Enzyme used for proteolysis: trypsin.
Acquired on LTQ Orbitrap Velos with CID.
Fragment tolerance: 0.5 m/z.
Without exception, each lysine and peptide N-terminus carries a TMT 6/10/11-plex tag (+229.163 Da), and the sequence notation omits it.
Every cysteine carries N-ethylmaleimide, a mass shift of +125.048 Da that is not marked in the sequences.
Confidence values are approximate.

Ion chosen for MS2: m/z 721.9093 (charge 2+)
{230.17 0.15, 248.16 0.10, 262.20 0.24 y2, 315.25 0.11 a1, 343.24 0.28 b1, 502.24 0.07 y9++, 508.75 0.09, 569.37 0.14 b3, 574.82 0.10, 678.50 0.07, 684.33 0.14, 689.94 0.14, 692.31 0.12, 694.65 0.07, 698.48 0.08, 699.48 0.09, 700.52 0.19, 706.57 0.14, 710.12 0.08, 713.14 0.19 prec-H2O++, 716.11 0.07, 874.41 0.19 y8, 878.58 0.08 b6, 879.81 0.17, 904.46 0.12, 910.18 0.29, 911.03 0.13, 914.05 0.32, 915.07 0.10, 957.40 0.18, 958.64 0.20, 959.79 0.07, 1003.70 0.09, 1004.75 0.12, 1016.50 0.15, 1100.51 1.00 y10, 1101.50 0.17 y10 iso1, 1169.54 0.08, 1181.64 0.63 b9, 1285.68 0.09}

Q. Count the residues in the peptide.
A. Peptide length = 11 residues.

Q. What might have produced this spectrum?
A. LPEPIVSTDSR
Estimated confidence: secure

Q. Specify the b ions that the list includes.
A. b1, b3, b6 and b9.